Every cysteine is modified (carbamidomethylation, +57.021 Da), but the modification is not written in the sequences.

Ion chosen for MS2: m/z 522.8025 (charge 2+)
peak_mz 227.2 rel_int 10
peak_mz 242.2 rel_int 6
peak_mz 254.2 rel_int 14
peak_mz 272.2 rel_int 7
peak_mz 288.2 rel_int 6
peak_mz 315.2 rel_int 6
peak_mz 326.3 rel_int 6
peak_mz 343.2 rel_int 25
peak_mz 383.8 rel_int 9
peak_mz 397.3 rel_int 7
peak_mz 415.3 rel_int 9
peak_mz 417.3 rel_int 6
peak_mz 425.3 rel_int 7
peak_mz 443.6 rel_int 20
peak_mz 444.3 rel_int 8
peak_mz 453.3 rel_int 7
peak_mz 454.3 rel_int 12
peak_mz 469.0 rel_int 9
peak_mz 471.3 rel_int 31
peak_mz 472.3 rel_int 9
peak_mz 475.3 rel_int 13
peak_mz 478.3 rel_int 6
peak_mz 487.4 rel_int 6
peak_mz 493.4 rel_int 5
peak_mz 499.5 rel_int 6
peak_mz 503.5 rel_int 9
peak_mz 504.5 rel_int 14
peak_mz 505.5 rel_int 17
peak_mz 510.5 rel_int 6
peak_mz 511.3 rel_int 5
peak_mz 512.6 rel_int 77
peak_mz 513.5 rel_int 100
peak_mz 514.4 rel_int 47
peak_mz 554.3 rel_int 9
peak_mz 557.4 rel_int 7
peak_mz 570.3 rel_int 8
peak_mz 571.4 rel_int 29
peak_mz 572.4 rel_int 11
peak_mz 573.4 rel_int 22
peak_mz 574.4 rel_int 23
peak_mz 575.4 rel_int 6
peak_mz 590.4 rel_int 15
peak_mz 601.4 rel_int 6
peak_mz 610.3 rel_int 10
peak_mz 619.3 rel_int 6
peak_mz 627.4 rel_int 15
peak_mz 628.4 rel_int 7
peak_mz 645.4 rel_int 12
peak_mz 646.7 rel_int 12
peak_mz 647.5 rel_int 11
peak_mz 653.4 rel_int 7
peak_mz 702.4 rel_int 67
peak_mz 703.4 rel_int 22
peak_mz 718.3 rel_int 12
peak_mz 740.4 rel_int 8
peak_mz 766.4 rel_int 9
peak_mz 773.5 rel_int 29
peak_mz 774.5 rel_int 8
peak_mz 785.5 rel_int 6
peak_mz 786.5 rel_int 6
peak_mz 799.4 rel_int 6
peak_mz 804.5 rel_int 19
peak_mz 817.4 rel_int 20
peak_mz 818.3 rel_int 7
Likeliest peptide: ASLAGAVNTLK 0.99
Modifications: none | Formula: C45H81N13O15 | Calculated monoisotopic mass: 1043.5975 Da | Precursor mass error: -6.8 ppm | Share of listed intensity explained: 43% | Bonds covered: 7 of 10 | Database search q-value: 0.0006 | Measured neutral mass: 1043.590 Da | Order not shown by the fragments: S2-L3, N8-T9, L10-K11
Fragment assignments: y2-H2O+ 242.2 | b3-H2O+ 254.2 | b3+ 272.2 | a4+ 315.2 | b4+ 343.2 | b6-H2O+ 453.3 | b6+ 471.3 | b6+ M+1 472.3 | y4+ 475.3 | y10++ 487.4 | parent-H2O++ 513.5 | y5-NH3+ 557.4 | b7+ 570.3 | y5+ 574.4 | y5+ M+1 575.4 | y6+ 645.4 | y7+ 702.4 | y7+ M+1 703.4 | y8+ 773.5 | y8+ M+1 774.5 | b9+ 785.5

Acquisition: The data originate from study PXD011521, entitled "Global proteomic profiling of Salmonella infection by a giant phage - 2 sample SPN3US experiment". Digestion was done with trypsin. Spectra were acquired on LTQ Orbitrap Velos. Fragment masses are of low resolution, good to about 0.5 m/z.